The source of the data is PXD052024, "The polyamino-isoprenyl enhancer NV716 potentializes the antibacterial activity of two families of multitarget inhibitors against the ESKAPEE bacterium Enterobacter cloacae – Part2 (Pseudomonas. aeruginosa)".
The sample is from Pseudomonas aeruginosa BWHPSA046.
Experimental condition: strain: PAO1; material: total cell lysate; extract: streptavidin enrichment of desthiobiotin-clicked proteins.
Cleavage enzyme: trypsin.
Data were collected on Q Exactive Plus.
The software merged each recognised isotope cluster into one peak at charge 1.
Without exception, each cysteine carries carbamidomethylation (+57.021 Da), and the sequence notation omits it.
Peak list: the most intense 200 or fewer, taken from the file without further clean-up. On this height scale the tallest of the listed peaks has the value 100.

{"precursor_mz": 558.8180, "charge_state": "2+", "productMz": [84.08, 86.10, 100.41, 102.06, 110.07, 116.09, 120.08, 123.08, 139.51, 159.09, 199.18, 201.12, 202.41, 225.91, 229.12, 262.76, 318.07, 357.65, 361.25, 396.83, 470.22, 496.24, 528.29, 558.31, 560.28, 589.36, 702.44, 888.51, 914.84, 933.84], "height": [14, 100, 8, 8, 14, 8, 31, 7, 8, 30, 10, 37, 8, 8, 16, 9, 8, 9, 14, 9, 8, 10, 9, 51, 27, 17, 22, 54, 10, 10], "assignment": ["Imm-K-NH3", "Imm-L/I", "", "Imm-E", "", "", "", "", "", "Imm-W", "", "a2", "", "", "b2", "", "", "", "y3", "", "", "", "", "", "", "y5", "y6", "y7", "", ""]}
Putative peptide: VEWLIDTLK (confidence 0.99)
Modified residues: none
Precursor error: -1.1 ppm
Intensity explained: 54%
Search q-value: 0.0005
Species: Pseudomonas aeruginosa
Order not shown by the fragments: V1-E2, I5-D6, T7-K9